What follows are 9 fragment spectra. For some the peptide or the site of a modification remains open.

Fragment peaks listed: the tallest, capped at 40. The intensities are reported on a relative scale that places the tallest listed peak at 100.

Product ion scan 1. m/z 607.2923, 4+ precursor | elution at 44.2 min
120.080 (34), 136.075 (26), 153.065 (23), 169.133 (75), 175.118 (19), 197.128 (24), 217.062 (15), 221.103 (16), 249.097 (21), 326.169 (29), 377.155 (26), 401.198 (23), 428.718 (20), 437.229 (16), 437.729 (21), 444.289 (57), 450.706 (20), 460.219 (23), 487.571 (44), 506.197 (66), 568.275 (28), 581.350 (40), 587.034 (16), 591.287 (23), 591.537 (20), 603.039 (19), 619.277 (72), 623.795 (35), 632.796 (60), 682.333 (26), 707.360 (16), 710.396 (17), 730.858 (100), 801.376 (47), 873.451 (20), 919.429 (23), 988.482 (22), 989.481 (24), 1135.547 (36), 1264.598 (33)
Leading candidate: unassigned

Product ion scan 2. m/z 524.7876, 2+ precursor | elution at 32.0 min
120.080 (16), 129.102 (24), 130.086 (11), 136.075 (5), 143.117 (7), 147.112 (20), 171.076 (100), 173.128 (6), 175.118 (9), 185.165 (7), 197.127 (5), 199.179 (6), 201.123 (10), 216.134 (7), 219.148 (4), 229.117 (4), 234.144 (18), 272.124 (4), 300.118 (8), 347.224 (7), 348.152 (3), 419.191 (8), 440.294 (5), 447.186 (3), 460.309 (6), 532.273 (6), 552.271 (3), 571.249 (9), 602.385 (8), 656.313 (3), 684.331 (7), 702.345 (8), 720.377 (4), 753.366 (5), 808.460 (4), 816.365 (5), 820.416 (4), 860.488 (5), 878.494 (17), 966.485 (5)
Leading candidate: not identified

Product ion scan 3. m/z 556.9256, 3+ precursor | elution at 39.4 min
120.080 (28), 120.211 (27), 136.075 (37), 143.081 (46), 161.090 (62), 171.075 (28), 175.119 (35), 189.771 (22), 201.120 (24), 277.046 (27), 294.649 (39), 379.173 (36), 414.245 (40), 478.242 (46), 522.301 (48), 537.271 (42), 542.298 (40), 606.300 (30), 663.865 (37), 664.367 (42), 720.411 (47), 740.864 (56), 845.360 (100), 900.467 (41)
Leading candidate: not identified

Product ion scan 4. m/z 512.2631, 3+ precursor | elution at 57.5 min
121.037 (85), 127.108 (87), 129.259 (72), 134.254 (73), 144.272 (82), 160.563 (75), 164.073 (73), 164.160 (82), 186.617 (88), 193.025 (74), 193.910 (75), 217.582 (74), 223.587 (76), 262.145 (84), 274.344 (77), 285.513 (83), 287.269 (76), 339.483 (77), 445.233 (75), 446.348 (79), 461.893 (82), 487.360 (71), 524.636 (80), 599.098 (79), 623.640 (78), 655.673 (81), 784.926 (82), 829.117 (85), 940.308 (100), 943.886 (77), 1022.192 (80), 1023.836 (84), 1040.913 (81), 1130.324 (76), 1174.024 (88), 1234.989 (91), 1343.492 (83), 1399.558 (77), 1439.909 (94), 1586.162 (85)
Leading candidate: unknown

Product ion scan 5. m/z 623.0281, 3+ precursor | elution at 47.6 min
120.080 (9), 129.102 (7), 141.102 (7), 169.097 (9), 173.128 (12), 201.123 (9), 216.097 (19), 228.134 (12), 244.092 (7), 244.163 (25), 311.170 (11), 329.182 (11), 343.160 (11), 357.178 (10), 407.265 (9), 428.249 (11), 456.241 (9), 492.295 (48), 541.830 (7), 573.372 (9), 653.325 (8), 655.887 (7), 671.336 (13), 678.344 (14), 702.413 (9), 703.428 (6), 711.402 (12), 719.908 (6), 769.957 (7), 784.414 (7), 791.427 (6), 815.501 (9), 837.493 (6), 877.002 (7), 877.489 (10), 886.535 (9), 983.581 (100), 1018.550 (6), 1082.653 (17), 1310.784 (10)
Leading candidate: LNTVELNETRLPIVQK (0.80)
Annotated peaks: y_1-H2O+ 129.10 | b_2+ 228.13 | y_4++ 244.16 | b_3-H2O+ 311.17 | b_3+ 329.18 | internal-ELN 357.18 | b_4+ 428.25 | internal-VELN 456.24 | y_11++ 655.89 | y_12-H2O++ 711.40 | y_13++ 769.96 | b_7+ 784.41 | y_15++ 877.49 | y_11+ 1310.78

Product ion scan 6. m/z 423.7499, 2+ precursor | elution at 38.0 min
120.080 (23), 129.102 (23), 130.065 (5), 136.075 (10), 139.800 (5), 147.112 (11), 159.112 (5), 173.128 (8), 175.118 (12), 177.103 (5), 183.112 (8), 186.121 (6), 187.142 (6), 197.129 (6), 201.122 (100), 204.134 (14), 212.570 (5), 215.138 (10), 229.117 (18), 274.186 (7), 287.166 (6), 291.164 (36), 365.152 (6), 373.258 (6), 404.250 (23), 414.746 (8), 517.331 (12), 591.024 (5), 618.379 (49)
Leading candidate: DLTLLSGK (0.98)
PTMs: none | Backbone bonds with an ion: 6 of 7 | Protein: NudC domain-containing protein 1 (C44E4.5, A6PVA1) | Residues: 294-301
Annotated peaks: y_1-H2O+ 129.10 | y_1+ 147.11 | y_2-H2O+ 186.12 | internal-LT-CO 187.14 | internal-LT-H2O 197.13 | a_2+ 201.12 | y_2+ 204.13 | internal-LT 215.14 | b_2+ 229.12 | y_3+ 291.16 | y_4+ 404.25 | precursor-H2O++ 414.75 | y_5+ 517.33 | y_6+ 618.38

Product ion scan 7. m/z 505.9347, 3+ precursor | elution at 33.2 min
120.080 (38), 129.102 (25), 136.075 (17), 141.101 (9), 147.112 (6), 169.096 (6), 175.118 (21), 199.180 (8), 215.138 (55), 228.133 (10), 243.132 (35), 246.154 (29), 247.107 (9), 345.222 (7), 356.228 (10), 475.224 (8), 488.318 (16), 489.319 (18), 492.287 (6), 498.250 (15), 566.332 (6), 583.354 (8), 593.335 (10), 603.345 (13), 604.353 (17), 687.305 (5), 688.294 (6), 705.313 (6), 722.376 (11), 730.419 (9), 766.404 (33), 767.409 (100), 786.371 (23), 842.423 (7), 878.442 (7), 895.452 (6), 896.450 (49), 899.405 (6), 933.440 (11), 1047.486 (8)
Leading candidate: no peptide assigned

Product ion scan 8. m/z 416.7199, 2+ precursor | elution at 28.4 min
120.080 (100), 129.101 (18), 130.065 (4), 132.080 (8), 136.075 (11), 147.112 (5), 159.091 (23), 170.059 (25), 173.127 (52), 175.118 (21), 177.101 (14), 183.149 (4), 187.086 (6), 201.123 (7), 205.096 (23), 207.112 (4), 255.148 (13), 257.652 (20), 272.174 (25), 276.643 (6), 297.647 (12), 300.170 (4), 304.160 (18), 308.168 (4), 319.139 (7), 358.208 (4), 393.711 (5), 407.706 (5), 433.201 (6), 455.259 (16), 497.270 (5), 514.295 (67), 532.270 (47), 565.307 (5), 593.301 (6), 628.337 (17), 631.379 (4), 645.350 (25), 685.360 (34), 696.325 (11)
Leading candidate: FGNPLER (0.85)
PTMs: none | Backbone bonds with an ion: 5 of 6 | Protein: AP-3 complex subunit delta (apd-3, O16637) | Residues: 727-733
Annotated peaks: Imm-F 120.08 | y_1+ 175.12 | a_2+ 177.10 | b_2-H2O+ 187.09 | b_2+ 205.10 | y_4++ 257.65 | y_2+ 304.16 | b_3+ 319.14 | y_4-NH3+ 497.27 | y_4+ 514.30 | y_5+ 628.34 | y_6+ 685.36

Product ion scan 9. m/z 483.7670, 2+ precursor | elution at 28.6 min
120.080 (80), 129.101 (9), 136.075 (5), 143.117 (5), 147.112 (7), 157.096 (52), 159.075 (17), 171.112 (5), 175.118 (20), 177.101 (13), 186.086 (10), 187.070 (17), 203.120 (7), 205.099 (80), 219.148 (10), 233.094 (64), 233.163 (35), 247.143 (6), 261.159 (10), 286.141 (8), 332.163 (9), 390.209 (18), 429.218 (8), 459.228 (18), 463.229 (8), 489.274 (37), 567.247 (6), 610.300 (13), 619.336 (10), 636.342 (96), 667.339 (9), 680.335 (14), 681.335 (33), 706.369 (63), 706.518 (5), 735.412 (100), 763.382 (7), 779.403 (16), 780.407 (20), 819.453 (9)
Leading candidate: FLSTETIR (0.75)
Annotated peaks: Imm-F 120.08 | y_1+ 175.12 | a_2+ 233.16 | b_2+ 261.16 | y_5+ 619.34 | y_6+ 706.37 | y_7+ 819.45

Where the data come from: Source species: Caenorhabditis elegans. Recorded for this sample: material: embryos; treatment: heat stress (26 °C); extract: GFP-Trap immunoprecipitation. Digestion enzyme: trypsin. Spectra from Orbitrap Exploris 480, fragmentation method HCD.